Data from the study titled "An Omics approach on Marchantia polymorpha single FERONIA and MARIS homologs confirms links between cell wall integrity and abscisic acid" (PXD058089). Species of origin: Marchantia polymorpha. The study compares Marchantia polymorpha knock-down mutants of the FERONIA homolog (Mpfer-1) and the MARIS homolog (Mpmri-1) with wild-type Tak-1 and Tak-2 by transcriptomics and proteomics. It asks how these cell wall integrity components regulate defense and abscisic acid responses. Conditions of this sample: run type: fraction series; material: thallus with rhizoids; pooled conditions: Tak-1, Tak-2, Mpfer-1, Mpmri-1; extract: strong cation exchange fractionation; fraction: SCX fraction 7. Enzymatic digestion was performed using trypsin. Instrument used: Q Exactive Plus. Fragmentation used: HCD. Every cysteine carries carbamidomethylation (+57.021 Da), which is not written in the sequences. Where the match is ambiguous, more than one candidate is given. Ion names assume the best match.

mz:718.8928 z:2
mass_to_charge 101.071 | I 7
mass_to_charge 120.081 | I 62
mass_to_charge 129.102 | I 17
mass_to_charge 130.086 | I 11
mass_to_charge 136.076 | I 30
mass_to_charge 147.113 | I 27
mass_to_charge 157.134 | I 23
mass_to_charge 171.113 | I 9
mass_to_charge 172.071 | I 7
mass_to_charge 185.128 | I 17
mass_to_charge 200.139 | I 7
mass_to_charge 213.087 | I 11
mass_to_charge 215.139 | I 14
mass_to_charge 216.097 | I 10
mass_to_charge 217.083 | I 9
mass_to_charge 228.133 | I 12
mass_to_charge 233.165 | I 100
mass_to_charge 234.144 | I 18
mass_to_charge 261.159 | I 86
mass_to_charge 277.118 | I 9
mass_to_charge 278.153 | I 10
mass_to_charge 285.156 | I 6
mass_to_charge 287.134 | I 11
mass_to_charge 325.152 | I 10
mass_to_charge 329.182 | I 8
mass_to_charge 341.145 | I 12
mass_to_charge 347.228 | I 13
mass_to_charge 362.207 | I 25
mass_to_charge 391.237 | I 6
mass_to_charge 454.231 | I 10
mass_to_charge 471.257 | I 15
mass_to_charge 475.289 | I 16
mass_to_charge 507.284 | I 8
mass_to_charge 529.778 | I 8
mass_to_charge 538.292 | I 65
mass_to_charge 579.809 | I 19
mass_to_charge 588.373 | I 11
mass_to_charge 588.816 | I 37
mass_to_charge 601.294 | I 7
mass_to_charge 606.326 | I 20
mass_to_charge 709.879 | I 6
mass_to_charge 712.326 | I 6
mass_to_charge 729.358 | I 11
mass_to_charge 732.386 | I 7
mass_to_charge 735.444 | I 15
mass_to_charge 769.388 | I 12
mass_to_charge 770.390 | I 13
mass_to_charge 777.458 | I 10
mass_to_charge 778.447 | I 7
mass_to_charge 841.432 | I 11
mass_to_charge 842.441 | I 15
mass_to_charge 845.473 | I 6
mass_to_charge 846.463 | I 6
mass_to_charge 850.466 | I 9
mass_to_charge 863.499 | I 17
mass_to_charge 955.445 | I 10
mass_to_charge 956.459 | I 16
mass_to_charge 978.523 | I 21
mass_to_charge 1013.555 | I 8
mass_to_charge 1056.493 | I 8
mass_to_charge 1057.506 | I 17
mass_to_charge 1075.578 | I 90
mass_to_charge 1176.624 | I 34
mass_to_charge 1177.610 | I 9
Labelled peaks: 101.071 -> immonium Q, 120.081 -> immonium F, 129.102 -> y1-H2O+, 130.086 -> y1-NH3+, 147.113 -> y1+, 213.087 -> int(PD), 215.139 -> int(LT), 233.165 -> a2+, 234.144 -> y2+, 261.159 -> b2+, 329.182 -> int(QLS), 341.145 -> int(PDQ), 347.228 -> y3+, 362.207 -> b3+, 475.289 -> y4+, 529.778 -> y9-NH3++, 538.292 -> y9++, 579.809 -> y10-H2O++, 588.373 -> y5+, 588.816 -> y10++, 601.294 -> int(PDQFL), 729.358 -> int(PDQFLQ), 735.444 -> y6+, 863.499 -> y7+, 978.523 -> y8+, 1075.578 -> y9+, 1176.624 -> y10+
Potential peptides: {"FLTPDQFLQLSK": "99%"}
Chemical formula: C68H105N15O19; Precursor error: -0.0 ppm; Bond coverage: 10 of 11; Measured neutral mass: 1435.771 Da